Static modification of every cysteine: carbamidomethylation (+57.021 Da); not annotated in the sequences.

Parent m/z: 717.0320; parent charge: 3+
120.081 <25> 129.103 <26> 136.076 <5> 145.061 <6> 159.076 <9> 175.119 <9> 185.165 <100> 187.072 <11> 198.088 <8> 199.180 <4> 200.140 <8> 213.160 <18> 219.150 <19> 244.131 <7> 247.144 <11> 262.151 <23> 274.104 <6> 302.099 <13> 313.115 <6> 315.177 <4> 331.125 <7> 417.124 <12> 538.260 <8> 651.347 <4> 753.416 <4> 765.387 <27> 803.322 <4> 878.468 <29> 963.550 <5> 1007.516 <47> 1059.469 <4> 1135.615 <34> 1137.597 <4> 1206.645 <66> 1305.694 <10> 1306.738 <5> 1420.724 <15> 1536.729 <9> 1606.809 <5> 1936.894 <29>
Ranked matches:
  IVGSADADDVAKEINLFESR, 0.99
Modifications: none
Bond coverage: 13 of 19
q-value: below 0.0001
Precursor neutral mass: 2148.074 Da
Residues whose order the peaks leave open: I1-V2, G3-D6, A7-D8, F17-E18
What each peak is:
m/z 120.081: imm(F)
m/z 145.061: int. GS
m/z 159.076: int. SA
m/z 175.119: y1
m/z 185.165: a2
m/z 187.072: int. AD
m/z 200.140: int. AK
m/z 213.160: b2
m/z 244.131: int. VGS
m/z 262.151: y2
m/z 274.104: int. SAD
m/z 302.099: int. DAD
m/z 331.125: int. GSAD
m/z 417.124: int. DADD
m/z 538.260: y4
m/z 651.347: y5
m/z 765.387: y6
m/z 878.468: y7
m/z 1007.516: y8
m/z 1135.615: y9
m/z 1206.645: y10
m/z 1305.694: y11
m/z 1420.724: y12
m/z 1606.809: y14
m/z 1936.894: y18

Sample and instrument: Conditions of this sample: material: cell pellet. enzyme=trypsin. The instrument was Q Exactive.